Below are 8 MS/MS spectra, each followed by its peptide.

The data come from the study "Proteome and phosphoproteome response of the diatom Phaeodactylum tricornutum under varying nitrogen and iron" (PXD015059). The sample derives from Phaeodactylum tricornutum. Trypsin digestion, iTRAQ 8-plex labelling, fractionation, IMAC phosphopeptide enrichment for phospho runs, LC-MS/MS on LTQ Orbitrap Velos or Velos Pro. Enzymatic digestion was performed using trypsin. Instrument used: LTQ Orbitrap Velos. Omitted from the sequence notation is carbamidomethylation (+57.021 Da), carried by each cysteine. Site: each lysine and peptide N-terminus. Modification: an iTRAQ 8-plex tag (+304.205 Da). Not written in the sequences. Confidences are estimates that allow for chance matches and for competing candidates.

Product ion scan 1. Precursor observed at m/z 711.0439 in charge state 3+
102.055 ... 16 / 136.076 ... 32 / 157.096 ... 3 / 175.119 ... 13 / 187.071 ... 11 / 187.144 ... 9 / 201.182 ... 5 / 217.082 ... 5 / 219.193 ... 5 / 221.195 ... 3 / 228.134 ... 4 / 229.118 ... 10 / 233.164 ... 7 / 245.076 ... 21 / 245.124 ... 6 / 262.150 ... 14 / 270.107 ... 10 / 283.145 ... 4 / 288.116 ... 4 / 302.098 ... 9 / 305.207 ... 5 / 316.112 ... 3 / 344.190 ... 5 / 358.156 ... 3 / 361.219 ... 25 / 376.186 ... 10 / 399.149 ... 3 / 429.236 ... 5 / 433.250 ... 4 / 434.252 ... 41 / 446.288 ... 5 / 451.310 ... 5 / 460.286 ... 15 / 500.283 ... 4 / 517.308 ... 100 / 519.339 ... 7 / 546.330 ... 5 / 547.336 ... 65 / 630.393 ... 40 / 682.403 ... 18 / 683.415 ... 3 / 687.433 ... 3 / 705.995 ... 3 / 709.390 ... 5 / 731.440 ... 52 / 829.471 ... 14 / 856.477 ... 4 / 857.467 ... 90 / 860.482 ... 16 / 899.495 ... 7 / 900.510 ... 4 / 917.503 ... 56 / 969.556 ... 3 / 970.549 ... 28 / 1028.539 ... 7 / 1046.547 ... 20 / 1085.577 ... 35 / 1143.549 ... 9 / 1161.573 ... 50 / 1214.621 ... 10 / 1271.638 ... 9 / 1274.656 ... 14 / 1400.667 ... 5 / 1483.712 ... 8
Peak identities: y1 +R at 175.119; y2 +S at 262.150; y3 +V at 361.219; y4 +V at 460.286; y5 +G at 517.308; y6 +I at 630.393; y7 +T at 731.440; y8 +E at 860.482; y9 +G at 917.503; y10 +E at 1046.547; y11 +D at 1161.573; y12 +I at 1274.656; b1 +E at 434.252; b2 +L at 547.336; b4 +YF at 857.467; b5 +I at 970.549; b6 +D at 1085.577; b7 +E at 1214.621; b8 +G at 1271.638; y2-NH3 at 245.124; y3-NH3 at 344.190; y5-NH3 at 500.283; y9-H2O at 899.495; y10-H2O at 1028.539; y11-H2O at 1143.549; b10-H2O at 1483.712; a2 at 519.339; a3 at 682.403; a4 at 829.471; internal GV at 157.096; internal EG at 187.071; internal DE-CO at 217.082; internal ID at 229.118; internal DE at 245.076; internal GET-H2O at 270.107; internal GET at 288.116; internal DEG at 302.098; internal EGE at 316.112; internal FID at 376.186; Imm-E at 102.055; Imm-Y at 136.076
Assignment: ELYFIDEGETIGVVSR (almost certain)
Source protein: SSD domain-containing protein (PTTT1_LOCUS11519, A0A8J9SRL6); Organism: Phaeodactylum tricornutum

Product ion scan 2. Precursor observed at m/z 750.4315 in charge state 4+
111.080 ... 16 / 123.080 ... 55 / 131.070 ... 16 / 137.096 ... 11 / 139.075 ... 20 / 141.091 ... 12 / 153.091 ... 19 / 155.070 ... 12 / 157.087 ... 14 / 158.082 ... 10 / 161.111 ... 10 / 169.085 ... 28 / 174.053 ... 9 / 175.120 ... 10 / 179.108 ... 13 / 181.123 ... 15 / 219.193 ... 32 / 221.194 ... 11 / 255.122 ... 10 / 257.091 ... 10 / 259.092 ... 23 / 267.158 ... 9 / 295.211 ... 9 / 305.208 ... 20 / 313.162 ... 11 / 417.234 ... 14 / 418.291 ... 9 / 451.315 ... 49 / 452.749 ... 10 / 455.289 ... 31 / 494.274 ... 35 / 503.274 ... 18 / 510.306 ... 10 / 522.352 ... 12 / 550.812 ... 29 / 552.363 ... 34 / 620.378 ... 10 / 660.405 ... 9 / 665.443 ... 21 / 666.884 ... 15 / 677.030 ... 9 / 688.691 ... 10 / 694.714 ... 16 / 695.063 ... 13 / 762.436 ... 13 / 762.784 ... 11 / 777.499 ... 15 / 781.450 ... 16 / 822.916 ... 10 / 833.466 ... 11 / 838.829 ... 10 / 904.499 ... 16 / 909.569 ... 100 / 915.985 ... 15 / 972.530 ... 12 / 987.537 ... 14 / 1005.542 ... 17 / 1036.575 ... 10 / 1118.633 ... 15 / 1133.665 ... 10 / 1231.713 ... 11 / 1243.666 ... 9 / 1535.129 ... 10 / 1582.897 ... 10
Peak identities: y1 +K at 451.315; y2 +T at 552.363; y3 +L at 665.443; y5 +PF at 909.569; y5²⁺ at 455.289; b5 at 762.436; b6 +A at 833.466; b7 +A at 904.499; b8 +T at 1005.542; b9 +I at 1118.633; b10 +L at 1231.713; y6-H2O²⁺ at 510.306; y7-NH3 at 1133.665; b8-H2O at 987.537
Assignment: DIGTAAATILTQTTEGLQPFLTK (highly likely)
Source protein: NmrA-like domain-containing protein (PTTT1_LOCUS7629, A0A8J9S3J2); Organism: Phaeodactylum tricornutum

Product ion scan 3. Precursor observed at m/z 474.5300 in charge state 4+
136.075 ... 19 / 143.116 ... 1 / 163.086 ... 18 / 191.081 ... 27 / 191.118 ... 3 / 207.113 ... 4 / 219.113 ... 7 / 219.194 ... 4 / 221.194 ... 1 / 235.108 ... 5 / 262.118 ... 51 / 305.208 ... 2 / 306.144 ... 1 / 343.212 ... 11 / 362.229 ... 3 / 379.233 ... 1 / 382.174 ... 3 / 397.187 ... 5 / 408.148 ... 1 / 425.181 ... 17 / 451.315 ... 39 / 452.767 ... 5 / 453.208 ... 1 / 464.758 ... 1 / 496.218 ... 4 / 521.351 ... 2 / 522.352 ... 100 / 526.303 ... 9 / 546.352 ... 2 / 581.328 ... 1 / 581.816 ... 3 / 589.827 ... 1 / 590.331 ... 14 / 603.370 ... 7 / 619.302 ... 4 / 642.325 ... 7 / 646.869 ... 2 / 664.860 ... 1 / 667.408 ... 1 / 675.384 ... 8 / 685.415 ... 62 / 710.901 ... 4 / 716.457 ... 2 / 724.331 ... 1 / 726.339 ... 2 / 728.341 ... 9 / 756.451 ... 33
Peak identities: y5 at 619.302; y6²⁺ +K at 526.303; y7²⁺ +Q at 590.331; y8²⁺ +I at 646.869; y9²⁺ +G at 675.384; y10²⁺ +A at 710.901; b1 +G at 362.229; b3 +LA at 546.352; b4 +G at 603.370; b5 +I at 716.457; y7-H2O²⁺ at 581.328; y7-NH3²⁺ at 581.816; cleaved tag at 305.208
Assignment: GLAGIQKEDLSR (highly likely)
Source protein: Triosephosphate isomerase (PHATRDRAFT_50738, B7FT67); Organism: Phaeodactylum tricornutum

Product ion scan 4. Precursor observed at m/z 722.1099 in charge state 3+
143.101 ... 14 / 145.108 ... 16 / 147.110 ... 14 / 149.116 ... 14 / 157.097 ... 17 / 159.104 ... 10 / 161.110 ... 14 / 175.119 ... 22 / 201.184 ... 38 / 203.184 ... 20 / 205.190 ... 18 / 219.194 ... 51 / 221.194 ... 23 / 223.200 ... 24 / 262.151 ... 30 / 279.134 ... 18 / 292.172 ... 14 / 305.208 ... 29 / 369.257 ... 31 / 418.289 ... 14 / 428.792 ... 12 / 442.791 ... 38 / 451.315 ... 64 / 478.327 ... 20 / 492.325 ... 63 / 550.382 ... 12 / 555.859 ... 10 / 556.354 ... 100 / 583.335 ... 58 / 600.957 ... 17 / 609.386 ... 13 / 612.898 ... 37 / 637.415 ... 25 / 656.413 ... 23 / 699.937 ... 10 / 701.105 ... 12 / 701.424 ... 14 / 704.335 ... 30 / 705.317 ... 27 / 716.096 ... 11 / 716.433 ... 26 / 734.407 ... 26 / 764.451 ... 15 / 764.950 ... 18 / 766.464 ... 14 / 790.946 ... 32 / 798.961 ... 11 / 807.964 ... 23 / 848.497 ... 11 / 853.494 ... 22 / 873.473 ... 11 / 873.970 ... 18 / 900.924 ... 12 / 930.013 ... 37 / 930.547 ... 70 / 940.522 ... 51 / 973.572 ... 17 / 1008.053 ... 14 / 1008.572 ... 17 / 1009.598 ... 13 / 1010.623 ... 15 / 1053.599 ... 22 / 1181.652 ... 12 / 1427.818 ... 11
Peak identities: y1 +K at 451.315; y2 +V at 550.382; y3 +S at 637.415; y4 +E at 766.464; y5 +S at 853.494; y6 +S at 940.522; y7 +I at 1053.599; y8 +Q at 1181.652; y10 +FV at 1427.818; b1²⁺ +K at 369.257; b2²⁺ +F at 442.791; b3²⁺ +V at 492.325; b4²⁺ +Q at 556.354; b5²⁺ +I at 612.898; b6²⁺ +S at 656.413; b7²⁺ +S at 699.937; b8²⁺ +E at 764.451; b9²⁺ +S at 807.964; b9-H2O²⁺ at 798.961; b10-H2O²⁺ at 848.497; precursor-H2O³⁺ at 716.096; precursor-NH3³⁺ at 716.433; cleaved tag at 305.208; b8²⁺ isotope at 764.950
Assignment: KFVQISSESVK (almost certain)
Source protein: Heat shock protein 90 (PTTT1_LOCUS36965, A0A8J9SS28); Organism: Phaeodactylum tricornutum

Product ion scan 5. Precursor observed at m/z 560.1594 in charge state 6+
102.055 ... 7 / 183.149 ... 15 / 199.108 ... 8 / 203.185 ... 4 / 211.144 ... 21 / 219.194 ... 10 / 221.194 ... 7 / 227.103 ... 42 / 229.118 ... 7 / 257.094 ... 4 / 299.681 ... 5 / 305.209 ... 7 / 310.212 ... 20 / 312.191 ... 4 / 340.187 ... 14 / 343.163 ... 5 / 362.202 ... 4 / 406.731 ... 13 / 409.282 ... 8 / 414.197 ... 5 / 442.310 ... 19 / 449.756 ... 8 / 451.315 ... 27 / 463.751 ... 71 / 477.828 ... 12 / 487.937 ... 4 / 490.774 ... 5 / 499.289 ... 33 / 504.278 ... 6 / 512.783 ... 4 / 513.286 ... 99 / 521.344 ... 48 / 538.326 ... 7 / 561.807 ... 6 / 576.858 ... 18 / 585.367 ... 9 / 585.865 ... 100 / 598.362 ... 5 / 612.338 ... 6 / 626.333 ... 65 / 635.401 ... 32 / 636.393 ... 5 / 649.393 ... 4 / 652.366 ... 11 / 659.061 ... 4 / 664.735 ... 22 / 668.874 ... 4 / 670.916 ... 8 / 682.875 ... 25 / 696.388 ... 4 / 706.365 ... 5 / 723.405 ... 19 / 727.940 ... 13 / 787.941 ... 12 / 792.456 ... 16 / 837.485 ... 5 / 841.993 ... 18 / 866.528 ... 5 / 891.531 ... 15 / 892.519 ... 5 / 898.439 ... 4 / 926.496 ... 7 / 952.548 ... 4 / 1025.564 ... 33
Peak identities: y1 +K at 451.315; y2²⁺ +K at 442.310; y3²⁺ +A at 477.828; y4²⁺ +S at 521.344; y5²⁺ +E at 585.865; y6²⁺ +V at 635.401; y7²⁺ +A at 670.916; y8²⁺ +N at 727.940; y9²⁺ +E at 792.456; y10²⁺ +V at 841.993; y11²⁺ +V at 891.531; y13³⁺ +PL at 664.735; b2 +GH at 499.289; b3 +V at 598.362; b3²⁺ at 299.681; b5²⁺ +VD at 406.731; b6 +N at 926.496; b6²⁺ at 463.751; b7 +V at 1025.564; b7²⁺ at 513.286; b8²⁺ +P at 561.807; b9²⁺ +E at 626.333; b10²⁺ +I at 682.875; b12²⁺ +PL at 787.941; b13²⁺ +V at 837.485; y5-H2O²⁺ at 576.858; b7-H2O²⁺ at 504.278; internal IP-CO at 183.149; internal PE-CO at 199.108; internal IP at 211.144; internal PE at 227.103; internal VE at 229.118; internal PLV at 310.212; internal PEI at 340.187; internal PLVV at 409.282; internal VENA at 414.197; internal PEIPLV at 649.393; internal PLVVEN at 652.366; Imm-E at 102.055; cleaved tag at 305.209
Assignment: GHVVDNVPEIPLVVENAVESAKK (almost certain)

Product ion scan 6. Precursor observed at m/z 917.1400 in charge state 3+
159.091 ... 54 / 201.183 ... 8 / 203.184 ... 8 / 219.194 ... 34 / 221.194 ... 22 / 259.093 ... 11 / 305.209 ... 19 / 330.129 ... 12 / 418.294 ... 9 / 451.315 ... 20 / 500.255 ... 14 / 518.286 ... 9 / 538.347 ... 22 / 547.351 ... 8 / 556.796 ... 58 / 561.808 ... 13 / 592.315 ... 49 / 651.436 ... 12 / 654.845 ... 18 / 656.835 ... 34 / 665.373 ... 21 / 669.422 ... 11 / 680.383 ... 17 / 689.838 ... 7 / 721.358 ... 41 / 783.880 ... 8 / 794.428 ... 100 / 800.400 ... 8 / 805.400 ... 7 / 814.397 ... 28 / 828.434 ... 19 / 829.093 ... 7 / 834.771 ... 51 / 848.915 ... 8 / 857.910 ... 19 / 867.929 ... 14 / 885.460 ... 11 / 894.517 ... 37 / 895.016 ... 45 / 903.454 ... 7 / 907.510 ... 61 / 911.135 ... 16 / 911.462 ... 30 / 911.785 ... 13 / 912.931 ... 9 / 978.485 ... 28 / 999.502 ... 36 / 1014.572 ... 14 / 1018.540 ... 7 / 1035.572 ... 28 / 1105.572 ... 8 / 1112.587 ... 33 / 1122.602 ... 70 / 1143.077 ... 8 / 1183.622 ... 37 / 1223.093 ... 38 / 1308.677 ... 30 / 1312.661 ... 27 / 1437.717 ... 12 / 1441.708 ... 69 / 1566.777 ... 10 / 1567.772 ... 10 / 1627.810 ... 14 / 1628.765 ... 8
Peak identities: y4 at 680.383; y5 +N at 794.428; y6 +I at 907.510; y7 +Q at 1035.572; y7²⁺ at 518.286; y8 +S at 1122.602; y8²⁺ at 561.808; y9 +W at 1308.677; y9²⁺ at 654.845; y10 +E at 1437.717; y11 +E at 1566.777; y11²⁺ at 783.880; b4 at 665.373; b5 +Y at 828.434; b6 +G at 885.460; b7 +N at 999.502; b8 +L at 1112.587; b9 +A at 1183.622; b10 +E at 1312.661; b11 +E at 1441.708; y7-NH3 at 1018.540; y8-NH3 at 1105.572; precursor-H2O³⁺ at 911.135; precursor-NH3³⁺ at 911.462; internal EE at 259.093; internal AEE at 330.129; internal NK at 547.351; Imm-W at 159.091; cleaved tag at 305.209; y11 isotope at 1567.772
Assignment: TSTAYGNLAEEWSQINKGGD (almost certain)
Source protein: Uncharacterized protein (PHATR_46710, B5Y3J4); Organism: Phaeodactylum tricornutum

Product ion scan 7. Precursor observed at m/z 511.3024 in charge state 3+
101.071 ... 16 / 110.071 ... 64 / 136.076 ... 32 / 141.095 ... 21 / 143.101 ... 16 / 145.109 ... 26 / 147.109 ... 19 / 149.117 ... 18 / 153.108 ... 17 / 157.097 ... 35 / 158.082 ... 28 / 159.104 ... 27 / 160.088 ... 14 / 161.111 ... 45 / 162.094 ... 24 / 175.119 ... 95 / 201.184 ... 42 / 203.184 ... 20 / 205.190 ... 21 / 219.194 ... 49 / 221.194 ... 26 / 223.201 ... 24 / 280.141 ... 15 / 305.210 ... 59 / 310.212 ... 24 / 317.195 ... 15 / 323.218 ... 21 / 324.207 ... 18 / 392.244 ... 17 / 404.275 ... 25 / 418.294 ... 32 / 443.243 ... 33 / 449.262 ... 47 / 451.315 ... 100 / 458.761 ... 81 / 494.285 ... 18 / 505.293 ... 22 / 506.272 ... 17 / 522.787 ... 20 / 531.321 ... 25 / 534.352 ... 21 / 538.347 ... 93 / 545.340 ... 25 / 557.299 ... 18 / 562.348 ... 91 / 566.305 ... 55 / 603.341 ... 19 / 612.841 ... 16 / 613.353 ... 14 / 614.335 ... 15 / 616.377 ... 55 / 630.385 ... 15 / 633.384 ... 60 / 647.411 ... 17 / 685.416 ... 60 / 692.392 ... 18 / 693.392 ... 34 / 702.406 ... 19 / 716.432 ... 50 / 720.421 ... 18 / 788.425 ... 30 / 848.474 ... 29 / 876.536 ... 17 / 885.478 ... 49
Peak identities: y1 +R at 175.119; y5 at 545.340; y6 +A at 616.377; y8 +GD at 788.425; y9 +P at 885.478; y9²⁺ at 443.243; b3 +RSV at 647.411; b3²⁺ at 324.207; b6²⁺ +PGD at 458.761; b8²⁺ +AG at 522.787; b9²⁺ +S at 566.305; b2-NH3 at 531.321; b3-NH3 at 630.385; b5-H2O²⁺ at 392.244; b9-H2O²⁺ at 557.299; b10-NH3²⁺ at 614.335; precursor-H2O³⁺ at 505.293; cleaved tag at 305.210
Assignment: RSVPGDAGSLLR (almost certain)
Source protein: SWIRM domain-containing protein (PTTT1_LOCUS28232, A0A8J9S944); Organism: Phaeodactylum tricornutum

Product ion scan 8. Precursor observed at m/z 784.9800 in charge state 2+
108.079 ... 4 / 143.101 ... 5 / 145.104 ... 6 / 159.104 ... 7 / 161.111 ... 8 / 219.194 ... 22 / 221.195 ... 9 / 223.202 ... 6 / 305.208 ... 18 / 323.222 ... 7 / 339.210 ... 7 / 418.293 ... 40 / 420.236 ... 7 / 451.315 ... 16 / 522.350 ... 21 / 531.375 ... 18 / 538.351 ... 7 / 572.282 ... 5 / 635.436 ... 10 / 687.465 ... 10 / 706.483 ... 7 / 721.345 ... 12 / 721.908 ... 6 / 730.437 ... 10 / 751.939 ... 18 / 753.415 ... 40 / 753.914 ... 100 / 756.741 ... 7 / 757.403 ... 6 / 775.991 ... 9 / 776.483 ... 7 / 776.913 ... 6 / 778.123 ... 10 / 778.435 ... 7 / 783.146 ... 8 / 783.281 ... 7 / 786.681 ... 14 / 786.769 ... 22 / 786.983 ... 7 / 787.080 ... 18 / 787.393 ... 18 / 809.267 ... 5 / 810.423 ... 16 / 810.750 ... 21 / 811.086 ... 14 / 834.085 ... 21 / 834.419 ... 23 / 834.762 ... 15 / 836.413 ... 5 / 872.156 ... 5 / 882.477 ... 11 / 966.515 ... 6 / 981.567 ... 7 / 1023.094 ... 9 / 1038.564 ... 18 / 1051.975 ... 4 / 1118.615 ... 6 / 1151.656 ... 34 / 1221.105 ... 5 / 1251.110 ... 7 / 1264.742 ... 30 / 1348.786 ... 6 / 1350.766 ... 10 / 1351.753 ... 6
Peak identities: y1 +K at 451.315; y2 +S at 538.351; y5 +SQE at 882.477; y7 +GV at 1038.564; y8 +L at 1151.656; b1 +I at 418.293; b2 +L at 531.375; b4 +GV at 687.465; b8 at 1118.615; cleaved tag at 305.208
Assignment: ILGVSQESK (almost certain)
Source protein: dolichyl-diphosphooligosaccharide--protein glycotransferase (PHATRDRAFT_55198, B7GE39); Organism: Phaeodactylum tricornutum